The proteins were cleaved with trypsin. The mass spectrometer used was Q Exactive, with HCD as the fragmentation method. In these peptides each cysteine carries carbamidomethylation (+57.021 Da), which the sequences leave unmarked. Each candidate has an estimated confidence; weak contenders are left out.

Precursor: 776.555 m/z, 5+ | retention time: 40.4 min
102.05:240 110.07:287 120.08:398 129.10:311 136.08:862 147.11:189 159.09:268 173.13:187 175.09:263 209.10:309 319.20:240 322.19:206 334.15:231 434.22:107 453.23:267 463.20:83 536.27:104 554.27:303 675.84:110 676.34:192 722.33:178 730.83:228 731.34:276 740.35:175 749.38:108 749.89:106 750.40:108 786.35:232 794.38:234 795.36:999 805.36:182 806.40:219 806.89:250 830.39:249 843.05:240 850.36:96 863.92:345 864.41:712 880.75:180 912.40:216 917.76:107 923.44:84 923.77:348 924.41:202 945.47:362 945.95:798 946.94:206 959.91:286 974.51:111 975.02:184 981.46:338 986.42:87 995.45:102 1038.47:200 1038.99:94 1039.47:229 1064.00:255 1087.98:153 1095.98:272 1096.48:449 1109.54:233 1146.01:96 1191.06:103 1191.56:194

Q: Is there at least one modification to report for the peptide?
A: No modifications to list.

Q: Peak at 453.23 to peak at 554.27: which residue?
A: A residue mass of 101.05, that of threonine (T), matches the observed gap of 101.04.

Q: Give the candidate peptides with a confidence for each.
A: HALMTWGDKFSGEEVDDAYDNFEIDDKGFINTAK - 99%

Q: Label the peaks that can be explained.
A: 147.11 (y1 +K) | 319.20 (y3 +TA) | 675.84 (y12^2+) | 749.38 (y13^2+ +F) | 806.40 (y14^2+ +N) | 863.92 (y15^2+ +D) | 1038.47 (y18^2+ +DAY) | 1095.98 (y19^2+ +D) | 209.10 (b2 +HA) | 322.19 (b3 +L) | 453.23 (b4 +M) | 554.27 (b5 +T) | 740.35 (b6 +W) | 912.40 (b8 +GD) | 730.83 (b13^2+) | 795.36 (b14^2+ +E) | 959.91 (b17^2+ +VDD) | 995.45 (b18^2+ +A) | 924.41 (b24^3+) | 129.10 (y1-18) | 536.27 (b5-18) | 722.33 (b13-17^2+) | 786.35 (b14-18^2+) | 986.42 (b18-18^2+) | 102.05 (immonium E) | 110.07 (immonium H) | 120.08 (immonium F) | 136.08 (immonium Y) | 159.09 (immonium W) | 731.34 (b13^2+ 13C) | 806.89 (y14^2+ 13C) | 1096.48 (y19^2+ 13C)

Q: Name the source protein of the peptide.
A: Putative Per a 8 allergen variant (A0A2P0XIZ1), residues 155 to 188; number of other genes with the same peptide: 2.

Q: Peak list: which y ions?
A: y1, y3, y12, y13, y14, y15, y18 and y19.

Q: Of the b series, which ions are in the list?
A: b2, b3, b4, b5, b6, b8, b13, b14, b17, b18 and b24.